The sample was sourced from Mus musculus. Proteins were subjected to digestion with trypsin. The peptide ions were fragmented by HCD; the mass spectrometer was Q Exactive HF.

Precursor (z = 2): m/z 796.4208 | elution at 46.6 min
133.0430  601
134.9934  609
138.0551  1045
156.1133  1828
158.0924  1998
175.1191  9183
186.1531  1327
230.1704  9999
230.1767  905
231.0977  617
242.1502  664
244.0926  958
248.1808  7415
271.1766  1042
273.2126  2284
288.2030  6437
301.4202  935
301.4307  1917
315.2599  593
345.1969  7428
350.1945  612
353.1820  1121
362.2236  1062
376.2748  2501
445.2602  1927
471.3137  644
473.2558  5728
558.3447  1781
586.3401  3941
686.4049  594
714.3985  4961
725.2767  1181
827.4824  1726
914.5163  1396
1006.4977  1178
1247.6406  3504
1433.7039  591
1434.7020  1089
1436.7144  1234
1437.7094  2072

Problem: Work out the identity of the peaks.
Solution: 175.1191 is y1, 288.2030 is y2, 1006.4977 is y8, 1247.6406 is y10, 345.1969 is b1, 473.2558 is b2, 586.3401 is b3, 714.3985 is b4, 827.4824 is b5, 914.5163 is b6, 158.0924 is y1-NH3, 271.1766 is y2-NH3, 445.2602 is a2, 558.3447 is a3, 686.4049 is a4, 231.0977 is int(TE), 242.1502 is int(QL), 133.0430 is immonium C(cam), 230.1704 is intact tag

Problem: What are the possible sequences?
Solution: [TMT6plex]-DQLQLSC[Carbamidomethyl]TELR (0.99)

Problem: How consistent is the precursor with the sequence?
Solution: +2.0 ppm, based on a calculated m/z of 796.4192.

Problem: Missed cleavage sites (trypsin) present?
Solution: None were missed.

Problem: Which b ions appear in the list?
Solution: b1, b2, b3, b4, b5 and b6.